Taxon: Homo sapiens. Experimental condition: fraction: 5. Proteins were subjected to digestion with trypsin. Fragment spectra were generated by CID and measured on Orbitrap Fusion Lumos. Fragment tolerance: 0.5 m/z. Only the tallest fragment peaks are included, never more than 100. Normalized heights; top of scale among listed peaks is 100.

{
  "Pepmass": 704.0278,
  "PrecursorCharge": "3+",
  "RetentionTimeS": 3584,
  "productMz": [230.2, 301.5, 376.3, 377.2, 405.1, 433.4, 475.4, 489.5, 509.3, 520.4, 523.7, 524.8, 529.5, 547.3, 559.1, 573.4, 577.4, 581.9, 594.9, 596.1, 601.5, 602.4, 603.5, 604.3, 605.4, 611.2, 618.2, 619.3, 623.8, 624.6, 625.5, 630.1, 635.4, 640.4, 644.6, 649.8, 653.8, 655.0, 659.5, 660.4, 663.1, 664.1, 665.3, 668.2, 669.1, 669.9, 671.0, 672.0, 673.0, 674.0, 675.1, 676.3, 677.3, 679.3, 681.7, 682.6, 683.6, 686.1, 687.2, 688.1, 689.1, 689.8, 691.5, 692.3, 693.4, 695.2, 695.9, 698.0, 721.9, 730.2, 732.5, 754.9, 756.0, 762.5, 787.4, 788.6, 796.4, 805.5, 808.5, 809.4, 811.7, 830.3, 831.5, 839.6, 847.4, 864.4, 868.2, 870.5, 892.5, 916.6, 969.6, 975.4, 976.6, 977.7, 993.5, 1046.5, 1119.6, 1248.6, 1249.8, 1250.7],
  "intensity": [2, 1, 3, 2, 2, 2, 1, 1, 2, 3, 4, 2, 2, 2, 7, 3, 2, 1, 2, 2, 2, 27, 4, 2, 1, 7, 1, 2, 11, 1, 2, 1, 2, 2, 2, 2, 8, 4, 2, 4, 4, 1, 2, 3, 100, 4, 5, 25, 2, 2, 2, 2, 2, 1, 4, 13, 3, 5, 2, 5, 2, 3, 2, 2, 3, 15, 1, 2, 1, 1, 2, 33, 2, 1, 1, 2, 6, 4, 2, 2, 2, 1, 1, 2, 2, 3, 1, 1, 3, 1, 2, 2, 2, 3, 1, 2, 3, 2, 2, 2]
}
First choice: (+229.16)-SGDGATEQAAEYVPEK(+229.16) (0.90)
Calculated monoisotopic mass: 2109.0632 Da
Matched intensity: 16%
Bonds covered: 3 of 15
Measured neutral mass: 2109.062 Da
Peak identities: b13^2 (754.9); y3 (602.4); y3 isotope (603.5); y1 (376.3); y5 (864.4)